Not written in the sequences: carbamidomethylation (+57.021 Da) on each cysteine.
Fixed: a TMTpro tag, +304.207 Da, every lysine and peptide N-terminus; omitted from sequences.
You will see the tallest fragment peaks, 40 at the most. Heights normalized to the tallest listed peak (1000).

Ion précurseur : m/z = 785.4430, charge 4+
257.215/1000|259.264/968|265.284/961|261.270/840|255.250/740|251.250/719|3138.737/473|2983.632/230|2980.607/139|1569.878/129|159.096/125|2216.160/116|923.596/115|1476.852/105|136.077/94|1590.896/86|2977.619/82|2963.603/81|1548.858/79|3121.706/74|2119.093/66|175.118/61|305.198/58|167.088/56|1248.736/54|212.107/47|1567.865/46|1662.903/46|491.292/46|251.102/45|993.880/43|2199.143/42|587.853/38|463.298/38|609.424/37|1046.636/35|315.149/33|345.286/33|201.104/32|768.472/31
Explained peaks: {"3138.737": "precursor+", "1569.878": "precursor++", "2216.160": "y16+", "923.596": "b2+", "1476.852": "b7+", "136.077": "imm(Y)", "1590.896": "b8+", "1548.858": "y10+", "2119.093": "y15+", "175.118": "y1+", "1248.736": "b5+", "1662.903": "y11+", "491.292": "b1+", "2199.143": "y16-NH3+", "587.853": "y7++", "463.298": "a1+", "1046.636": "y6+"}
First choice: WKPPMIDNPNYQGVWKPR
P(correct): 90%
Modifications: only the fixed ones | Matched intensity: 20% | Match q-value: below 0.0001 | Measured neutral mass: 3137.743 Da

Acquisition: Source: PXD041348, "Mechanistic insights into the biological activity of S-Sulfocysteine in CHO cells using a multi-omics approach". The sample is from Cricetulus griseus. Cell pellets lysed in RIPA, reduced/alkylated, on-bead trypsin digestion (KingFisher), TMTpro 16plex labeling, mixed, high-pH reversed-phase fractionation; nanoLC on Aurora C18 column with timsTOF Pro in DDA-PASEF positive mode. Recorded for this sample: run type: fraction series; strain: CHO-K1 GS; material: cells; extract: tryptic peptides, high pH reversed-phase fraction; fraction: fraction 4. The digesting enzyme was trypsin. The instrument used was timsTOF Pro.